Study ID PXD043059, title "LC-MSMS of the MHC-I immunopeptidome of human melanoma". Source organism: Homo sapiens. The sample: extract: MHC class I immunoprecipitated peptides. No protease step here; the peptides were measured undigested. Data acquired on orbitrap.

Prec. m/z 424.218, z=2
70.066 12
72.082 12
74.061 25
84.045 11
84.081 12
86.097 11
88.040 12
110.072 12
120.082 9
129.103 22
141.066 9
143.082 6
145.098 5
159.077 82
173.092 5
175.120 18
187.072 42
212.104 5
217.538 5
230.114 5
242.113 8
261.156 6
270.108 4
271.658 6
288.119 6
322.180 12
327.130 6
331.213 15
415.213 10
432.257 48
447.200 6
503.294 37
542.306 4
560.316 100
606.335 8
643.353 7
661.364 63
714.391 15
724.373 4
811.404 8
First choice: DATGATGVR
Posterior probability: 99%
Elemental formula: C33H58N12O14
Calculated mass: 846.4195 Da
Intensity explained: 78%
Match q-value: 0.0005
Order taken from the database: D1-A2, G7-V8
Peak identities: {"560.316": "y6", "159.077": "a2", "661.364": "y7", "432.257": "y4", "187.072": "b2", "503.294": "y5", "74.061": "immonium T", "175.120": "y1", "714.391": "y8-H2O", "331.213": "y3", "88.040": "a1", "72.082": "immonium V", "322.180": "y7-H2O^2", "415.213": "prec-H2O^2", "643.353": "y7-H2O", "288.119": "b3", "327.130": "b4-H2O", "271.658": "y6-H2O^2", "230.114": "internal ATG", "173.092": "internal AT", "212.104": "internal ATG-H2O", "145.098": "internal AT-CO", "542.306": "y6-H2O", "270.108": "b3-H2O"}